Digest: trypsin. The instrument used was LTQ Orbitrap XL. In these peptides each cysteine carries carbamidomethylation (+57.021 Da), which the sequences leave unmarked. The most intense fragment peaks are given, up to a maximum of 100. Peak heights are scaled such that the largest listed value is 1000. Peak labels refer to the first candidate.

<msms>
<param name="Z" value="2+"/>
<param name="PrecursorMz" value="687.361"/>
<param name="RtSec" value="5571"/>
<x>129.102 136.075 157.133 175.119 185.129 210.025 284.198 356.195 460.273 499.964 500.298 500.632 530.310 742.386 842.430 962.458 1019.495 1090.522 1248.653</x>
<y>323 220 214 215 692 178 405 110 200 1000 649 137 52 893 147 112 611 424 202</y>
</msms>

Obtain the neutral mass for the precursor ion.
1372.707 Da, obtained as 2 × (m/z − 1.00728).

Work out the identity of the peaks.
175.119 -> y(1) +R; 530.310 -> y(5); 742.386 -> y(7) +PD; 962.458 -> y(9) +GY; 1019.495 -> y(10) +G; 1090.522 -> y(11) +A; 185.129 -> b(2) +AL; 284.198 -> b(3) +V; 157.133 -> a(2); 356.195 -> int GQVA; 136.075 -> Imm-Y

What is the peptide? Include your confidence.
ALVAGGYPDGQVAR (almost certain)

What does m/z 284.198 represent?
The peak at m/z 284.198 is b(3): the first 3 residues (ALV), charge 1+.